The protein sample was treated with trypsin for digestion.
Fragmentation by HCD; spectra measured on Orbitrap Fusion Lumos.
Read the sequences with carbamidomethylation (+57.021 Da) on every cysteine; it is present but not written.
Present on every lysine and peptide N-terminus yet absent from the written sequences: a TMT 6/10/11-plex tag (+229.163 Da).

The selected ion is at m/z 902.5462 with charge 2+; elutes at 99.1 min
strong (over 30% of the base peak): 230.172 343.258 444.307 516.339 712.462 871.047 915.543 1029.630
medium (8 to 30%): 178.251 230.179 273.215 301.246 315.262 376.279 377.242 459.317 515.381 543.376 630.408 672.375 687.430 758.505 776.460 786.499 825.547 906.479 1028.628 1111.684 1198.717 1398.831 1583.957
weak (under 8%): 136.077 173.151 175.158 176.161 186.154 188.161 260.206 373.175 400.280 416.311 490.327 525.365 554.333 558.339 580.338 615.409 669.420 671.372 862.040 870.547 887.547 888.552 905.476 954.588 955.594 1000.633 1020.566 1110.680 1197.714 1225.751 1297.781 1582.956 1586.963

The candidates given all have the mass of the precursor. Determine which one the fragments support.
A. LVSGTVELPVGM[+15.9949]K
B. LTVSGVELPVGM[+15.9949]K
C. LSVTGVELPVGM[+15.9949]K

Candidate B, LTVSGVELPVGM[+15.9949]K.

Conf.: secure
Ions assigned:
230.172 whole tag
315.262 a1
343.258 b1
373.175 internal-SGVE
376.279 y1
416.311 a2
444.307 b2
459.317 y2-CH4SO
515.381 a3
516.339 y3-CH4SO
525.365 b3-H2O
543.376 b3
580.338 y3
615.409 y4-CH4SO
630.408 b4
669.420 b5-H2O
687.430 b5
712.462 y5-CH4SO
758.505 a6
776.460 y5
786.499 b6
825.547 y6-CH4SO
870.547 parent-CH4SO(2+)
887.547 a7
888.552 a7 13C
915.543 b7
954.588 y7-CH4SO
955.594 y7-CH4SO 13C
1000.633 a8
1028.628 b8
1110.680 y9-CH4SO
1197.714 y10-CH4SO